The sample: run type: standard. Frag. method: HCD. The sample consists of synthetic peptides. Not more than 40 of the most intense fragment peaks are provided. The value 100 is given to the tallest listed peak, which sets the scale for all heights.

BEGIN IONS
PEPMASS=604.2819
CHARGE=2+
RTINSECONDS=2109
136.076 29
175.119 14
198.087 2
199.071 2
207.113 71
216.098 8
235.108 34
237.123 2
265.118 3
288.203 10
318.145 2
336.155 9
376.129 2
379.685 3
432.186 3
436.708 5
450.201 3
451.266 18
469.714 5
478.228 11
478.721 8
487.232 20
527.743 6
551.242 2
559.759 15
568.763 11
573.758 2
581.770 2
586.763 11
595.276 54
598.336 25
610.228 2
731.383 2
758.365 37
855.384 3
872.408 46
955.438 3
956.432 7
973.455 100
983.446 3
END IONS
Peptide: AYTNC[Carbamidomethyl]FYLR, 99%
Modifications: carbamidomethylation on C5; Formula: C55H78N14O15S; Precursor error: +0.1 ppm; Matched intensity: 94%; Precursor neutral mass: 1206.549 Da; Stretches of unproven order: none
Matched peaks:
  136.076 immonium Y
  175.119 y1
  198.087 TN-H2O internal
  207.113 a2
  216.098 TN internal
  235.108 b2
  237.123 YT-CO internal
  265.118 YT internal
  288.203 y2
  318.145 b3-H2O
  336.155 b3
  376.129 TNC[Carbamidomethyl] internal
  379.685 y5(2+)
  432.186 b4-H2O
  436.708 y6(2+)
  450.201 b4
  451.266 y3
  478.228 y7-H2O(2+)
  478.721 y7-NH3(2+)
  487.232 y7(2+)
  559.759 y8-H2O(2+)
  568.763 y8(2+)
  595.276 p-H2O(2+)
  598.336 y4
  610.228 b5
  758.365 y5
  855.384 y6-NH3
  872.408 y6
  955.438 y7-H2O
  956.432 y7-NH3
  973.455 y7